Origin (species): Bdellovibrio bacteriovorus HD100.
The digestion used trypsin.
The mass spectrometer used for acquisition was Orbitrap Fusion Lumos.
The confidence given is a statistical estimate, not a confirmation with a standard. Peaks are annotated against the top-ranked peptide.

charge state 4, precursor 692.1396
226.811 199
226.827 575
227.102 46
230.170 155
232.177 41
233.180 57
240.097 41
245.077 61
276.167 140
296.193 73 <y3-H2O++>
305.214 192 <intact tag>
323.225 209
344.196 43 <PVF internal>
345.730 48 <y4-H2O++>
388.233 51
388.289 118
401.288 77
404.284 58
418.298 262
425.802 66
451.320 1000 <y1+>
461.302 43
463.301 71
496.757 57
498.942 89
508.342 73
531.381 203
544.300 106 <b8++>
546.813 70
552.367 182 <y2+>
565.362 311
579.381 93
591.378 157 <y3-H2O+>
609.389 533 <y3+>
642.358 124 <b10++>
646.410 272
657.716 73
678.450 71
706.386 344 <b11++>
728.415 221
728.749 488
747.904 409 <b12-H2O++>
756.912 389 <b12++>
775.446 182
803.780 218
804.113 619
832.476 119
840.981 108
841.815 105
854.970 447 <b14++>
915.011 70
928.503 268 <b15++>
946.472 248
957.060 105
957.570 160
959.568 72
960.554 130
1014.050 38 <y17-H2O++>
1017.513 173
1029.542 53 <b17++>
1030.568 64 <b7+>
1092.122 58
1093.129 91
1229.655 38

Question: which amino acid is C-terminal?
It is lysine (K).

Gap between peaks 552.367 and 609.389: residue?
Delta = 57.022; match: glycine (G) (residue mass 57.021).

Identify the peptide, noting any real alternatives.
[+304.2071]-ATLMTAHGPVQTPVFMAVGTK[+304.2071]
Chance of being right: 99%

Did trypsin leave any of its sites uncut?
None were missed.

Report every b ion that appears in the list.
b7, b8, b10, b11, b12, b14, b15 and b17.

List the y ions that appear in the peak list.
y1, y2 and y3.